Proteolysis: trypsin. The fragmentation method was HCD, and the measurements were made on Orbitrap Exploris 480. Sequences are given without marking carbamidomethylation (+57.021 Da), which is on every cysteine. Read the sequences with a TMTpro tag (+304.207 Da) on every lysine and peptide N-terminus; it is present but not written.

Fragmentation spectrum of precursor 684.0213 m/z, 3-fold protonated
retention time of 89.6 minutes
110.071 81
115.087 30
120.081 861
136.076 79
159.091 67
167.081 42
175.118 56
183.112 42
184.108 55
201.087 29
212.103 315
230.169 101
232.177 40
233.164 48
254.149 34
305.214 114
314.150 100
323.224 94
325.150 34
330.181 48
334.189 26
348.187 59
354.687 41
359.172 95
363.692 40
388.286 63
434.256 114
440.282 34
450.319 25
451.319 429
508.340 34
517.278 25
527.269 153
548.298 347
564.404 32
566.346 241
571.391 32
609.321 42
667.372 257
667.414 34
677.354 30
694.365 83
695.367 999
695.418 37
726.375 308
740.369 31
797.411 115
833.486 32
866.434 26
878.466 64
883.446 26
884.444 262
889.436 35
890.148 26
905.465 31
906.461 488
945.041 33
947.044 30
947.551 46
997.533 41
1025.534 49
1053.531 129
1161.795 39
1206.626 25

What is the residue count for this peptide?
The peptide is 12 residues long.

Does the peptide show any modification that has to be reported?
Modifications to report: none.

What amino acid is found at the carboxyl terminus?
K, lysine.

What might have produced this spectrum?
ENFPNFLSACDK (confident, 99%)

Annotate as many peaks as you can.
120.081 [imm F] | 184.108 [internal PN-CO] | 212.103 [internal PN] | 305.214 [intact tag] | 354.687 [y(3)-H2O^2] | 359.172 [internal NFP] | 363.692 [y(3)^2] | 434.256 [b(1)] | 451.319 [y(1)] | 548.298 [b(2)] | 566.346 [y(2)] | 667.372 [a(3)] | 677.354 [b(3)-H2O] | 695.367 [b(3)] | 726.375 [y(3)] | 797.411 [y(4)] | 866.434 [y(5)-H2O] | 878.466 [a(5)] | 884.444 [y(5)] | 889.436 [b(5)-NH3] | 906.461 [b(5)] | 997.533 [y(6)] | 1025.534 [precursor^2] | 1053.531 [b(6)]

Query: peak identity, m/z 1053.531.
m/z 1053.531, ion b(6), the first 6 residues (ENFPNF), charge 1+.

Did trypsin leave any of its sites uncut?
No, none.

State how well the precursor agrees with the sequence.
m/z (calc) = 684.0235; error = -3.2 ppm.